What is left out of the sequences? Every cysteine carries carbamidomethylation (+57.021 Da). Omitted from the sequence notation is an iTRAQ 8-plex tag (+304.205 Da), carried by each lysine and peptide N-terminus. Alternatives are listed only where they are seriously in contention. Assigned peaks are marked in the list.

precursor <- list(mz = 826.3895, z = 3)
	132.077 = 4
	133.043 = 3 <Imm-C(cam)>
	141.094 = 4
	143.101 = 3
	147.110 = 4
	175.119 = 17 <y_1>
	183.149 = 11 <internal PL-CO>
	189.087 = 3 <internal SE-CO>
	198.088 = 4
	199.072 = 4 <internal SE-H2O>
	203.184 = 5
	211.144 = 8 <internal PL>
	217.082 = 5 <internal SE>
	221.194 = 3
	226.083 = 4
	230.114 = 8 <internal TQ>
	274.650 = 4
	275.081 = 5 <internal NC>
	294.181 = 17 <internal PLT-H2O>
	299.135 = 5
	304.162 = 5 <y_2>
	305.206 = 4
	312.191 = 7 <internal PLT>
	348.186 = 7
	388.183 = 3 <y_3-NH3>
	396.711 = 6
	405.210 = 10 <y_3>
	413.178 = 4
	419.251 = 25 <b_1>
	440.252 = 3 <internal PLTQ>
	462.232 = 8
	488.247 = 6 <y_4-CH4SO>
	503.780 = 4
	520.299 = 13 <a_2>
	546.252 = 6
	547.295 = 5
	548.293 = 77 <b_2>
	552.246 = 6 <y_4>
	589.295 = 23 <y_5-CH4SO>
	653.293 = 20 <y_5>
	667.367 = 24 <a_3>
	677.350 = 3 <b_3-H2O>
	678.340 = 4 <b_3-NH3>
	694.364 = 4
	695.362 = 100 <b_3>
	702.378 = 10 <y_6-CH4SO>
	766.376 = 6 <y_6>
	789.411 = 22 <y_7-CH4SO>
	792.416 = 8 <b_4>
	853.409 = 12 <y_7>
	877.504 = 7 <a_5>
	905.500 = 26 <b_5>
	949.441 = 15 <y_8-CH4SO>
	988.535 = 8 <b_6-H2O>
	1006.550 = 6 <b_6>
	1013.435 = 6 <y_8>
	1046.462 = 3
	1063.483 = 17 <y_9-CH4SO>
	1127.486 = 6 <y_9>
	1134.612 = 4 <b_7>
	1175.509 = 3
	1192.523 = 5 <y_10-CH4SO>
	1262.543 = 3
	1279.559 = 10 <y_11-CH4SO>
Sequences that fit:
- NEFPLTQSENCSITM(+15.99)TER - 99%
Monoisotopic mass: 2476.1517 Da; Matched intensity: 86%; Bonds covered: 16 of 17; Protein match: Titin (A0A480SN35); Protein's organism: Sus scrofa; Order not fixed by the main ion series: S8-E9

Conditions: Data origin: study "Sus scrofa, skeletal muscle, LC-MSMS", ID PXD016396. The biological material was derived from Sus scrofa domesticus. Conditions of this sample: run type: fraction series; strain: Duroc x Landrace x Large White crossbred; material: longissimus dorsi skeletal muscle; multiplexed diets: control (1.31% lysine), lysine deficiency (0.83% lysine), lysine rescue, pooled reference; fraction: 10. Peptides were generated by digestion with trypsin. Peptides were fragmented with HCD and the spectra were recorded on Orbitrap Fusion.